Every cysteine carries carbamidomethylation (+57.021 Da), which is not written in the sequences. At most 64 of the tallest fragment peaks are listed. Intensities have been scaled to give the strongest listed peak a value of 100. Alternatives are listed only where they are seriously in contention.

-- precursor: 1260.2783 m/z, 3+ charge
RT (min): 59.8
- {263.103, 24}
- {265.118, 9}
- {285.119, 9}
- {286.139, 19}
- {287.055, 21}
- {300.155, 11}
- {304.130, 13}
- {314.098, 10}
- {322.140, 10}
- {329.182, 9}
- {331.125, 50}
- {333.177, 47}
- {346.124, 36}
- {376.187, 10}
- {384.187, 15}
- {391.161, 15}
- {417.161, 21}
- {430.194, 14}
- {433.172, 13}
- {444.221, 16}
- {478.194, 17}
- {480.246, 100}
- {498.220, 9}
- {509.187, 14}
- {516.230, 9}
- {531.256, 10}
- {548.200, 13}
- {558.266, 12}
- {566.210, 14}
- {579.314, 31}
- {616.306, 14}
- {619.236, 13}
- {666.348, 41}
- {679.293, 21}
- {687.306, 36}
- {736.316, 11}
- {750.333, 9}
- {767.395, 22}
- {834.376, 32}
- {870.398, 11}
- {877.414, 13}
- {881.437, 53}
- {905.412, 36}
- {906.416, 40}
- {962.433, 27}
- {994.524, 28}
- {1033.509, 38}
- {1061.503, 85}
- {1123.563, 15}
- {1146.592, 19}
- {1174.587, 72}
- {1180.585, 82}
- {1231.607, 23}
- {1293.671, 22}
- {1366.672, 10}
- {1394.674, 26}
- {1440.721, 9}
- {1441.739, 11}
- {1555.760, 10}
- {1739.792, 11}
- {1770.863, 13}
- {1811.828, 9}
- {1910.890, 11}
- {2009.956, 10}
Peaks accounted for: 333.177: y(3) +DAK; 480.246: y(4) +F; 579.314: y(5) +V; 666.348: y(6) +S; 767.395: y(7) +T; 881.437: y(8) +N; 994.524: y(9) +I; 1123.563: y(10) +E; 1180.585: y(11) +G; 1293.671: y(12) +I; 1555.760: y(14) +DF; 1770.863: y(16) +SQ; 444.221: b(4); 558.266: b(5) +N; 687.306: b(6) +E; 834.376: b(7) +F; 905.412: b(8) +A; 962.433: b(9) +G; 1061.503: b(10) +V; 531.256: b(10)^2; 1174.587: b(11) +L; 1231.607: b(12) +G; 616.306: b(12)^2; 1394.674: b(13) +Y; 1739.792: b(16) +TED; 870.398: b(16)^2; 877.414: y(16)-17^2; 1033.509: a(10); 1146.592: a(11); 1366.672: a(13); 263.103: internal-DF; 265.118: internal-YT; 286.139: internal-DAV; 300.155: internal-IGE; 304.130: internal-GYT-18; 322.140: internal-GYT; 329.182: internal-INT; 331.125: internal-SEN; 346.124: internal-TED; 376.187: internal-DFI; 391.161: internal-NEF; 417.161: internal-TEDA; 430.194: internal-VSQD; 478.194: internal-SQDF; 509.187: internal-YTED; 906.416: b(8)+i
Match: RASENEFAGVLGYTEDAVVSQDFIGEINTSVFDAK [99%]
PTMs: none | Elemental formula: C166H252N42O59 | Share of listed intensity explained: 85% | Backbone bonds with an ion: 23 of 34 | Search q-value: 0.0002 | Observed mass: 3777.813 Da | Stretches of unproven order: R1-E4, T14-D16, A17-V19, S20-Q21, D22-F23, D33-K35

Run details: In terms of species, the sample is from Vibrio anguillarum. The protease here was trypsin. Instrument: Q Exactive; fragmentation: HCD.